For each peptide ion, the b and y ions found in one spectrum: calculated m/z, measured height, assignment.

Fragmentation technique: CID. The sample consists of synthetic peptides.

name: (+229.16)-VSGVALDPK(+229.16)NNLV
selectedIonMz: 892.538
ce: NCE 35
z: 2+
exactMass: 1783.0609
masses: [329.239, 416.271, 473.292, 571.343, 572.361, 606.861, 643.398, 663.413, 684.906, 720.435, 728.422, 756.482, 777.456, 816.514, 833.998, 871.509, 913.567, 1028.594, 1141.678, 1212.715, 1311.783, 1368.805, 1455.837]
heights: [13.3, 8.3, 10.0, 1.7, 20.0, 3.3, 16.7, 11.7, 6.7, 5.0, 5.0, 8.3, 100.0, 3.3, 15.0, 56.7, 56.7, 10.0, 11.7, 13.3, 1.7, 5.0, 15.0]
ann: ["b1+", "b2+", "b3+", "y8++", "b4+", "y9++", "b5+", "b9++", "y11++", "b10++", "y12++", "b6+", "b11++", "y5+", "b12++", "b7+", "y6+", "y7+", "y8+", "y9+", "y10+", "y11+", "y12+"]

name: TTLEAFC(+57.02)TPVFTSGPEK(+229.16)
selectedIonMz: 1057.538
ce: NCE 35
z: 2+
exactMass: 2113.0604
masses: [376.276, 445.229, 505.318, 516.266, 595.835, 602.371, 646.358, 659.393, 663.335, 726.374, 746.425, 799.908, 823.365, 835.427, 847.472, 899.948, 924.413, 956.490, 994.541, 1007.014, 1021.466, 1093.609, 1120.534, 1190.662, 1267.603, 1291.710, 1368.650, 1451.740, 1455.682, 1512.704, 1598.809, 1669.846, 1738.799]
heights: [8.0, 2.0, 1.0, 3.0, 1.0, 9.0, 2.0, 17.0, 5.0, 1.0, 22.0, 3.0, 4.0, 5.0, 27.0, 2.0, 10.0, 5.0, 34.0, 3.0, 2.0, 4.0, 5.0, 100.0, 5.0, 29.0, 4.0, 20.0, 3.0, 2.0, 8.0, 2.0, 3.0]
ann: ["y1+", "b4+", "y2+", "b5+", "y9++", "y3+", "y10++", "y4+", "b6+", "y11++", "y5+", "y12++", "b7+", "y13++", "y6+", "y14++", "b8+", "y15++", "y7+", "y16++", "b9+", "y8+", "b10+", "y9+", "b11+", "y10+", "b12+", "y11+", "b13+", "b14+", "y12+", "y13+", "b16+"]

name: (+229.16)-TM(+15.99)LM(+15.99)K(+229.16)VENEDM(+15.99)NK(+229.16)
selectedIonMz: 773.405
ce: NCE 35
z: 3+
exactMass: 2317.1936
masses: [637.354, 662.374, 752.381, 841.431]
heights: [1.0, 1.0, 100.0, 3.0]
ann: ["y3+", "b7++", "y4+", "b10++"]

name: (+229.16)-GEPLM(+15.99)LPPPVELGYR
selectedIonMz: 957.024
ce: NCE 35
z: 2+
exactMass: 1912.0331
masses: [416.234, 508.288, 626.371, 773.406, 886.491, 930.504, 1027.557, 1140.641, 1405.760, 1497.813]
heights: [26.7, 13.3, 13.3, 20.0, 40.0, 13.3, 100.0, 13.3, 6.7, 26.7]
ann: ["b2+", "y4+", "b4+", "b5+", "b6+", "y8+", "y9+", "y10+", "b11+", "y13+"]

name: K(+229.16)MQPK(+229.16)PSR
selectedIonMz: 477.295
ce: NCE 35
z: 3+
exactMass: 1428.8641
masses: [175.119, 262.151, 359.204, 407.261, 471.290, 489.306, 536.810, 584.867, 628.383, 714.417, 716.462, 941.573]
heights: [8.6, 4.3, 31.4, 4.3, 62.8, 47.1, 100.0, 12.9, 22.9, 1.4, 5.7, 1.4]
ann: ["y1+", "y2+", "y3+", "y5++", "y6++", "b2+", "y7++", "b6++", "b7++", "b4+", "y4+", "y6+"]

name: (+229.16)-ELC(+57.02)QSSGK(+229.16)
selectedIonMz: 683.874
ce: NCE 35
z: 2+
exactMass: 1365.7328
masses: [304.184, 359.213, 376.276, 433.297, 448.229, 472.297, 504.771, 520.329, 607.361, 632.328, 735.420, 760.386, 847.418, 895.451, 934.450, 991.472, 1008.535]
heights: [3.1, 96.9, 78.1, 46.9, 9.4, 78.1, 18.8, 90.6, 100.0, 46.9, 18.8, 81.2, 59.4, 68.8, 12.5, 40.6, 71.9]
ann: ["y4++", "b1+", "y1+", "y2+", "y6++", "b2+", "y7++", "y3+", "y4+", "b3+", "y5+", "b4+", "b5+", "y6+", "b6+", "b7+", "y7+"]

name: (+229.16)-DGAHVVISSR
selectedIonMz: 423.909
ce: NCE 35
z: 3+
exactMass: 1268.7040
masses: [175.119, 262.151, 305.661, 330.706, 345.197, 349.183, 355.195, 399.235, 402.219, 404.729, 461.271, 462.267, 463.264, 473.256, 504.787, 561.336, 610.315, 660.404]
heights: [2.0, 4.0, 100.0, 7.0, 6.0, 19.0, 53.0, 6.0, 3.0, 41.0, 10.0, 38.0, 14.0, 20.0, 4.0, 57.0, 19.0, 18.0]
ann: ["y1+", "y2+", "b4++", "y6++", "b1+", "y3+", "b5++", "y7++", "b2+", "b6++", "b7++", "y4+", "y9++", "b3+", "b8++", "y5+", "b4+", "y6+"]

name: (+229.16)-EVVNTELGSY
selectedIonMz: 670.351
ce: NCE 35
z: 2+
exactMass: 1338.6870
masses: [269.113, 326.135, 359.213, 439.219, 458.281, 557.350, 568.261, 772.440, 783.352, 882.420, 901.483, 1014.567, 1071.588, 1158.620]
heights: [14.8, 22.2, 3.7, 37.0, 11.1, 29.6, 7.4, 11.1, 7.4, 3.7, 100.0, 81.5, 29.6, 3.7]
ann: ["y2+", "y3+", "b1+", "y4+", "b2+", "b3+", "y5+", "b5+", "y7+", "y8+", "b6+", "b7+", "b8+", "b9+"]

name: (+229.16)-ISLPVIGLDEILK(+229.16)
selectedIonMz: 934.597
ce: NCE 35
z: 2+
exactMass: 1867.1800
masses: [343.254, 376.276, 430.286, 480.302, 489.360, 543.370, 602.444, 614.889, 640.423, 663.416, 731.486, 739.492, 846.513, 852.576, 909.597, 959.597, 1016.619, 1022.681, 1129.703, 1137.708, 1228.771, 1266.751, 1325.824, 1379.835, 1438.908, 1492.919, 1525.940]
heights: [16.0, 32.0, 36.0, 1.0, 17.0, 33.0, 13.0, 1.0, 44.0, 9.0, 53.0, 15.0, 11.0, 37.0, 13.0, 7.0, 42.0, 5.0, 14.0, 29.0, 51.0, 9.0, 100.0, 12.0, 11.0, 17.0, 38.0]
ann: ["b1+", "y1+", "b2+", "y6++", "y2+", "b3+", "y3+", "y9++", "b4+", "y10++", "y4+", "b5+", "y5+", "b6+", "b7+", "y6+", "y7+", "b8+", "y8+", "b9+", "y9+", "b10+", "y10+", "b11+", "y11+", "b12+", "y12+"]

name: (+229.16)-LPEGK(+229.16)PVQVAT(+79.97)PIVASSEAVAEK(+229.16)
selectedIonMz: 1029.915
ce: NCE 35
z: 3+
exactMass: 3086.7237
masses: [343.254, 376.276, 492.318, 505.318, 540.845, 560.806, 569.350, 576.355, 654.408, 675.424, 703.942, 715.409, 739.461, 746.461, 805.916, 829.968, 841.434, 875.504, 878.494, 890.968, 935.036, 954.998, 962.536, 983.629, 984.570, 1004.532, 1049.568, 1053.058, 1080.682, 1107.121, 1120.605, 1171.642, 1179.750, 1207.161, 1219.673, 1256.695, 1260.198, 1292.214, 1307.809, 1324.719, 1332.757, 1356.735, 1373.246, 1406.877, 1429.810, 1477.914]
heights: [15.6, 21.9, 6.2, 6.2, 18.7, 3.1, 12.5, 21.9, 21.9, 15.6, 25.0, 6.2, 34.4, 18.7, 6.2, 12.5, 25.0, 15.6, 3.1, 6.2, 68.7, 12.5, 25.0, 15.6, 46.9, 6.2, 25.0, 3.1, 3.1, 3.1, 37.5, 9.4, 6.2, 9.4, 25.0, 25.0, 9.4, 6.2, 12.5, 34.4, 6.2, 9.4, 34.4, 6.2, 100.0, 3.1]
ann: ["b1+", "y1+", "b5++", "y2+", "b6++", "y9++", "b3+", "y3+", "b8++", "y4+", "b9++", "y12++", "b10++", "y5+", "y13++", "b11++", "y14++", "y6+", "b12++", "y15++", "b13++", "y16++", "y7+", "b5+", "b14++", "y17++", "y8+", "y18++", "b6+", "b17++", "y9+", "b18++", "b7+", "b19++", "y10+", "b20++", "y20++", "b21++", "b8+", "y21++", "y11+", "b22++", "y22++", "b9+", "y12+", "b10+"]

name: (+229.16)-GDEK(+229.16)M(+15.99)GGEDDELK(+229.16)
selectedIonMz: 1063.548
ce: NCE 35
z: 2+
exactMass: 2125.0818
masses: [376.276, 402.219, 489.360, 618.402, 733.429, 848.456, 862.943, 888.519, 1393.667, 1508.694]
heights: [20.0, 20.0, 20.0, 100.0, 100.0, 20.0, 80.0, 20.0, 60.0, 60.0]
ann: ["y1+", "b2+", "y2+", "y3+", "y4+", "y5+", "y11++", "b4+", "b9+", "b10+"]